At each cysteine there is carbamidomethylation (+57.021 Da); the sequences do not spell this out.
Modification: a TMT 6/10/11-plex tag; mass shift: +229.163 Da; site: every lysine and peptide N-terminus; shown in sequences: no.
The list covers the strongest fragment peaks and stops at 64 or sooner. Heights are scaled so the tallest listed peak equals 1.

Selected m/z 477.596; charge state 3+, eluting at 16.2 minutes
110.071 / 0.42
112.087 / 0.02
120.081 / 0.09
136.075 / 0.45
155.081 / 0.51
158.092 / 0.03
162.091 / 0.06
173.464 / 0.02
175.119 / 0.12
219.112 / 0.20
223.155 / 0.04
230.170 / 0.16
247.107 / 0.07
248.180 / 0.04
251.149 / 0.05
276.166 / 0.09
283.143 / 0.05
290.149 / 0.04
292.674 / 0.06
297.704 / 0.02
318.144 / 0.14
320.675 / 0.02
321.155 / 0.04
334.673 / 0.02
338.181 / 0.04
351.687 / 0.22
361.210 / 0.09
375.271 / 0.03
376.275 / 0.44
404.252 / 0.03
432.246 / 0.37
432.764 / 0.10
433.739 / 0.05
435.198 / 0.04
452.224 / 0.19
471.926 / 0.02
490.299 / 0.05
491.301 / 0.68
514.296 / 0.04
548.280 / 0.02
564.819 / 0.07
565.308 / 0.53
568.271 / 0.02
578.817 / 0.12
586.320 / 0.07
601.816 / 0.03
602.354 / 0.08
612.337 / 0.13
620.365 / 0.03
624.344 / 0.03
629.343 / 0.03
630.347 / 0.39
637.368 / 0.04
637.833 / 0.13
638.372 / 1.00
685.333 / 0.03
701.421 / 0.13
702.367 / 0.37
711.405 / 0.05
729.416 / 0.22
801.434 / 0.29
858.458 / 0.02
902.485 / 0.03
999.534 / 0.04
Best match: MAPTVHLNYR
Reliability: confident, 99%
Lower-ranked matches: none
Modifications: only the fixed ones
Share of listed intensity explained: 52%
Protein match: coproporphyrinogen oxidase (CTHT_0005000, G0RY10)
Observed mass: 1429.766 Da
Cleavage: one end was not made by the enzyme
Fragment ions:
mz,ion
565.308,y4
136.075,Y immonium
110.071,H immonium
630.347,b4
432.246,b2
702.367,y5
801.434,y6
729.416,b5
351.687,y5^2
452.224,y3
230.170,intact tag
701.421,a5
612.337,b4-H2O
175.119,y1
361.210,b1
602.354,a4
711.405,b5-H2O
251.149,int(HL)
433.739,b6^2
223.155,int(HL-CO)
321.155,y2-NH3
435.198,y3-NH3
338.181,y2
999.534,y8
158.092,y1-NH3
902.485,y7
404.252,a2
548.280,y4-NH3
471.926,prec-NH3^3
112.087,R-NH3 immonium

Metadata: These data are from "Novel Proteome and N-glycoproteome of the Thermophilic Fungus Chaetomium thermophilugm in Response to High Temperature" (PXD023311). Material from Thermochaetoides thermophila was analysed. Conditions of this sample: strain: CGMCC 3.17990; material: mycelium; medium: CCM medium; time: 3 days growth; temperature: 30, 50 and 55 °C mixed in one TMT set; fraction: 9. The sample was digested using trypsin. Fragmentation by HCD; spectra measured on Q Exactive Plus.